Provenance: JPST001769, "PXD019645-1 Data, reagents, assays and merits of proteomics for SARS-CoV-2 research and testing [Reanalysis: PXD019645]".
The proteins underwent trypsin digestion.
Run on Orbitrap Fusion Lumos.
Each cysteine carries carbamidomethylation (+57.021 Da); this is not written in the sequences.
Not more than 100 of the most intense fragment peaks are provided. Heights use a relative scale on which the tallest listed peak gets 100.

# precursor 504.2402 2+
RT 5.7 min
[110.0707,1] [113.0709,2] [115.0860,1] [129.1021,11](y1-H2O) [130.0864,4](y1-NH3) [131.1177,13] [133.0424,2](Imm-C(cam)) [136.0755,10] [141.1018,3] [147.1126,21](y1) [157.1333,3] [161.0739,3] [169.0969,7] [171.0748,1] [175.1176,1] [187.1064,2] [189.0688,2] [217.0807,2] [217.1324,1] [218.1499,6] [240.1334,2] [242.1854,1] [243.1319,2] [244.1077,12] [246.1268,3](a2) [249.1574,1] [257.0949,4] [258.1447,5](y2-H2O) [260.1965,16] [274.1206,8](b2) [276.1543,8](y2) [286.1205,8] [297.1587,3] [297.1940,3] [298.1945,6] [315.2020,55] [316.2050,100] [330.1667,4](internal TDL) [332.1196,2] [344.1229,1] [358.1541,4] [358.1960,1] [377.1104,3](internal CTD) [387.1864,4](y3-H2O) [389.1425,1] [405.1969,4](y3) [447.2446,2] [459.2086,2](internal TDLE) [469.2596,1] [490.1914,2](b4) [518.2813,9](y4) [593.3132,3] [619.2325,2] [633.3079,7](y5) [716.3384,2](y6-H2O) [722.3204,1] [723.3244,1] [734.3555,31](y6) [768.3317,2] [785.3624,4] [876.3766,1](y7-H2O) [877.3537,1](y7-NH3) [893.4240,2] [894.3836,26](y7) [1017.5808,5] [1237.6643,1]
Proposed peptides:
1. LCTDLEEK [0.99]
PTMs: only the fixed ones | Formula: C41H70N10O17S | Theoretical neutral mass: 1006.4641 Da | Precursor mass error: +1.7 ppm | Share of listed intensity explained: 35% | Measured neutral mass: 1006.466 Da | Residues whose order the peaks leave open: none